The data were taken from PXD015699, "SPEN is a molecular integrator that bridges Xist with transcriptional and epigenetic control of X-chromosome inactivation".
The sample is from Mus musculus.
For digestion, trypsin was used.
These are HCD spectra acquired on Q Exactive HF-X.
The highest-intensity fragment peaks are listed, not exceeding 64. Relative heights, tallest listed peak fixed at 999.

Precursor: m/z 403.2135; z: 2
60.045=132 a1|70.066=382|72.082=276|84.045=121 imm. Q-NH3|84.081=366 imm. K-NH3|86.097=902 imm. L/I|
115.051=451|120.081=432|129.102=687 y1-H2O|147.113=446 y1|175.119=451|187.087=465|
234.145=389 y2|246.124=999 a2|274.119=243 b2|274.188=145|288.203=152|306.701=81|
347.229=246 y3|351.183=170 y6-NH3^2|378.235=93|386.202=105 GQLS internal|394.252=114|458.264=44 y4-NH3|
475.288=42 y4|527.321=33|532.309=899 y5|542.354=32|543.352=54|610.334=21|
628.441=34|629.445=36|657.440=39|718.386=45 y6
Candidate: SWGQLSK
P(correct): 99%
Modified residues: none; Calculated monoisotopic mass: 804.4130 Da; Bonds covered: 6 of 6; Protein: Zinc finger protein 646 (Zfp646, Q6NV66); Taxon: Mus musculus; Neutral mass: 804.412 Da